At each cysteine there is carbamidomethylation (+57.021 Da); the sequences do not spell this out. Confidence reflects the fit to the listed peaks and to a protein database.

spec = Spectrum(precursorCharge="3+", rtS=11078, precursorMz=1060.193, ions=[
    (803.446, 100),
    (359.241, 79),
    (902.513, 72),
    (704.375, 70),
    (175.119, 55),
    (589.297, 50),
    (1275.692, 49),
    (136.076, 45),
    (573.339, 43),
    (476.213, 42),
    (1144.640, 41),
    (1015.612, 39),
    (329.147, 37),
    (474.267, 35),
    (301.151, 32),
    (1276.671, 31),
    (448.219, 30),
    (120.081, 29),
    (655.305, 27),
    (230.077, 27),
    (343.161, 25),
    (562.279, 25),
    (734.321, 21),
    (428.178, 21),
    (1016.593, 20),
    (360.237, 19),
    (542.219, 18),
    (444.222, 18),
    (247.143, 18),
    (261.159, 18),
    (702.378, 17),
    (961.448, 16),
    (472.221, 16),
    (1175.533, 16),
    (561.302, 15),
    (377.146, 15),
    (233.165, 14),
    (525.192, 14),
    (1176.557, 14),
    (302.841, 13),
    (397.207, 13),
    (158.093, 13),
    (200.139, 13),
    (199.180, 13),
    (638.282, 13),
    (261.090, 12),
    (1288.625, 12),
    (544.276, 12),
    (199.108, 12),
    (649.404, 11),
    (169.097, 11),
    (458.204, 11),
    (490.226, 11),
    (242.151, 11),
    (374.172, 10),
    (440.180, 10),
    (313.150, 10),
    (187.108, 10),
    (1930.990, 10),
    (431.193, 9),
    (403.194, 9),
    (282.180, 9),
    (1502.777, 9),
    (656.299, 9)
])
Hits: {"GGDVFIIQSTCAPTNDNLMELVVMVDALR": "firm"}
Mods: only the fixed ones
Backbone bonds with an ion: 14 of 28
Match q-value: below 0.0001
Fragment ions:
mz,ion
175.119,y1
359.241,y3
474.267,y4
573.339,y5
704.375,y6
803.446,y7
902.513,y8
1144.640,y10
1275.692,y11
230.077,b3
329.147,b4
476.213,b5
589.297,b6
702.378,b7
158.093,y1-NH3
458.204,b5-H2O
301.151,a4
448.219,a5
561.302,a6
169.097,int AP
199.108,int PT
233.165,int FI-CO
242.151,int IQ
247.143,int VF
261.090,int ME
261.159,int FI
313.150,int PTN
343.161,int DNL
374.172,int LME
428.178,int PTND
542.219,int PTNDN
655.305,int PTNDNL
120.081,imm. F
Apparently also in the isolation window: VSLIHVDVNYSDLYTGLIDVNLGDMQQR, charge 3, m/z 1059.87; its peaks: b2 187.108, y4 562.279, b6 649.404, y6 734.321, y8 961.448, y11 1288.625

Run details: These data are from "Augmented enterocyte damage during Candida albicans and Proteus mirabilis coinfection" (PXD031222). The study covers Candida albicans and Proteus mirabilis HI4320. Experimental condition: strain: HI4320; medium: KBM cell culture medium; treatment: none (unconditioned medium); time: 5 h. Protein digestion was performed with trypsin. The measurements were made on Q Exactive HF.